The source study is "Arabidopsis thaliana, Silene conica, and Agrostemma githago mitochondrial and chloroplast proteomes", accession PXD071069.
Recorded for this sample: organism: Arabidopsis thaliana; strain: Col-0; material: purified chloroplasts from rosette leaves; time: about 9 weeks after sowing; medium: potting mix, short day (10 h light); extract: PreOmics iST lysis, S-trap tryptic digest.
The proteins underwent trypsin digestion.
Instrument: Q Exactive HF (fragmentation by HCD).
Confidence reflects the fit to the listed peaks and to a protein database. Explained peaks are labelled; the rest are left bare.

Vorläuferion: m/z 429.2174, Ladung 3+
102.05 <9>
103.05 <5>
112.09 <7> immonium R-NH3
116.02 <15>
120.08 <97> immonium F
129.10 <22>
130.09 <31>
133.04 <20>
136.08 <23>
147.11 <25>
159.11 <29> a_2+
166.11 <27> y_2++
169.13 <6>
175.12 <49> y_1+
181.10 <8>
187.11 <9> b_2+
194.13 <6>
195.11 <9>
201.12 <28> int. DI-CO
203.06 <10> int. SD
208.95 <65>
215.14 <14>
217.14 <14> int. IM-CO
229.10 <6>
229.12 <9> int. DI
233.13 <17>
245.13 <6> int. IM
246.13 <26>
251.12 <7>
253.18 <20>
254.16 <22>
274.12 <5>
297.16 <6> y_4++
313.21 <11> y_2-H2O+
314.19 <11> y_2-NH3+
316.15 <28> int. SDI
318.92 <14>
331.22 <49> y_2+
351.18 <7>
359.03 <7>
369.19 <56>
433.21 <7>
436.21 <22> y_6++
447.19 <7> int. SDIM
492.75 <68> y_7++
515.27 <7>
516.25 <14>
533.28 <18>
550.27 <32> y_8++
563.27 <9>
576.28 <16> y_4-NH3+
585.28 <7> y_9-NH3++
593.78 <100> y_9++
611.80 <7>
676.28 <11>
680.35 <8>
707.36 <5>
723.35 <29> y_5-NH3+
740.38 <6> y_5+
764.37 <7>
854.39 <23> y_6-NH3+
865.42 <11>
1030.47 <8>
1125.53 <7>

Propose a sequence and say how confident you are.
VSDIMFFDRR
ID confidence: 0.99
Alternatives: -

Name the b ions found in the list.
b2.

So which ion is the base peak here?
The peak at m/z 593.78 is the ion y_9++, which here means the last 9 residues (SDIMFFDRR), charge 2+.

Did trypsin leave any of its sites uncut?
1 left uncut: after R9.